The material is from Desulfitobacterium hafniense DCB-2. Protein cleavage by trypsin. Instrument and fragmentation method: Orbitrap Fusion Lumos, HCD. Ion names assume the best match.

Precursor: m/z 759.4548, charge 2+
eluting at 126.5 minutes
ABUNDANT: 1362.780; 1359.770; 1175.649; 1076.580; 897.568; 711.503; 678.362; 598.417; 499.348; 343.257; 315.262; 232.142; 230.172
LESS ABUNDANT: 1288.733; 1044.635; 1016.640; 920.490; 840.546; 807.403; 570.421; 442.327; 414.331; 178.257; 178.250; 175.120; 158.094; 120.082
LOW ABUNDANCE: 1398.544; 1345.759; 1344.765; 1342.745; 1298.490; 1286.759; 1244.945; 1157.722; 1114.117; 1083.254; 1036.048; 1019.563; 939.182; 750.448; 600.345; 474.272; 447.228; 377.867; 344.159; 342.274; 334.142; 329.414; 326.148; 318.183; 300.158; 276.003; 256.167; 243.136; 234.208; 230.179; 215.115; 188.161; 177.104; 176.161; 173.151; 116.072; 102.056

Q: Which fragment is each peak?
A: 102.06: E immonium; 120.08: F immonium; 158.09: y1-NH3; 175.12: y1; 215.12: y2-NH3; 230.17: intact tag; 232.14: y2; 243.14: internal LE; 256.17: internal VGV; 300.16: internal LEG; 315.26: a1; 318.18: internal GFL; 334.14: internal EGF; 343.26: b1; 344.16: y3-NH3; 414.33: a2; 442.33: b2; 447.23: internal LEGF; 474.27: y4; 499.35: b3; 570.42: a4; 598.42: b4; 678.36: y6; 711.50: b5; 750.45: prec-H2O 2+; 807.40: y7; 840.55: b6; 897.57: b7; 920.49: y8; 1016.64: a8; 1019.56: y9; 1044.64: b8; 1076.58: y10; 1157.72: b9; 1175.65: y11; 1286.76: b10

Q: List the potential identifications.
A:
1) [+229.1629]-LVGVLEGFLEGR: very high, 99%

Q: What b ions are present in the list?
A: b1, b2, b3, b4, b5, b6, b7, b8, b9 and b10.